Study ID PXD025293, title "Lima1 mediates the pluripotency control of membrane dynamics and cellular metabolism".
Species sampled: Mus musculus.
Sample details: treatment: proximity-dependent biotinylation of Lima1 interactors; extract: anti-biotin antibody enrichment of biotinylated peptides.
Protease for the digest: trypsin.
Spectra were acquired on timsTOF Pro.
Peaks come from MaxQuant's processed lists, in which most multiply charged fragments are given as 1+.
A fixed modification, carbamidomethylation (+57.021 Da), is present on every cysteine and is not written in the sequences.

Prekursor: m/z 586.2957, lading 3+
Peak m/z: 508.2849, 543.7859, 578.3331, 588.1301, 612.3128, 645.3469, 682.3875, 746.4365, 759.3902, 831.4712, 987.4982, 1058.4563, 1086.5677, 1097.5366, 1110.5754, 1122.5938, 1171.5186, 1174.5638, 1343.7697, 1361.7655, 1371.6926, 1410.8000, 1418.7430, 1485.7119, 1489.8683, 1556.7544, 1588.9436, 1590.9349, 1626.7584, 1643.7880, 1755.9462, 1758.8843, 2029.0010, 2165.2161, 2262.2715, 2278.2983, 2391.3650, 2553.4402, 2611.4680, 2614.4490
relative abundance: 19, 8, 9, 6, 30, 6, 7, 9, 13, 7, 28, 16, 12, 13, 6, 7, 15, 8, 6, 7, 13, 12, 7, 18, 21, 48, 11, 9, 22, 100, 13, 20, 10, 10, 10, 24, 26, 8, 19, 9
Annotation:
m/z 508.2849: y4
m/z 645.3469: y5
m/z 759.3902: y6
m/z 987.4982: y8
m/z 1086.5677: y9
m/z 543.7859: y9(2+)
m/z 612.3128: y10(2+)
m/z 1485.7119: y12
m/z 1556.7544: y13
m/z 1643.7880: y14
m/z 1626.7584: y14-17
Putative IDs: {"ISADFHVDLNHFSVR": 0.99}
Molecular formula: C79H117N23O23
Error: -2.3 ppm
Explained intensity: 47%
Bond coverage: 9 of 14
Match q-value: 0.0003
Protein: Dedicator of cytokinesis protein 9 (Dock9, Q8BIK4)
Residues: 423-437
Organism: Mus musculus
Neutral mass: 1755.865 Da